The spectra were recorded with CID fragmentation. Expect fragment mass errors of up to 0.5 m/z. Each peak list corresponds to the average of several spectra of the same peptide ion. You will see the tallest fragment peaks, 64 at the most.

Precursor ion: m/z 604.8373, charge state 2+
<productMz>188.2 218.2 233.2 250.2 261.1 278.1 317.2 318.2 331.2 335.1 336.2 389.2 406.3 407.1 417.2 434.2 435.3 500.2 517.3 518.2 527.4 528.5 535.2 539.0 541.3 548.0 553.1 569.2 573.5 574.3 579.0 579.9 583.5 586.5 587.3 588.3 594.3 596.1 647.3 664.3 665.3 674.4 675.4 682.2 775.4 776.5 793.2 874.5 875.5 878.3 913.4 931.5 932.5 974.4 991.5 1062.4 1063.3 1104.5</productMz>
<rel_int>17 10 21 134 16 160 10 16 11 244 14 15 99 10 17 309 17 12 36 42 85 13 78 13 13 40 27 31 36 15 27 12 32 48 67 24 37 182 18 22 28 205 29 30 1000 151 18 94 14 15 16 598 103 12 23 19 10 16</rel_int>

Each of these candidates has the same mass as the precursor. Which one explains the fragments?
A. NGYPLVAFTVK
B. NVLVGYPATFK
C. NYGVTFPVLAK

Candidate C. For the b and y ions, the match counts are 6 for A, 2 for B and 16 for C.

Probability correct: 99%
Fragment matches: 250.2 [a2]; 278.1 [b2]; 331.2 [y3]; 335.1 [b3]; 406.3 [a4]; 434.2 [b4]; 435.3 [b4 iso1]; 517.3 [b5-H2O]; 518.2 [b5-NH3]; 527.4 [y5]; 528.5 [y5 iso1]; 535.2 [b5]; 548.0 [y10++]; 596.1 [parent-H2O++]; 664.3 [b6-H2O]; 665.3 [b6-NH3]; 674.4 [y6]; 675.4 [y6 iso1]; 682.2 [b6]; 775.4 [y7]; 776.5 [y7 iso1]; 874.5 [y8]; 875.5 [y8 iso1]; 931.5 [y9]; 932.5 [y9 iso1]; 991.5 [b9]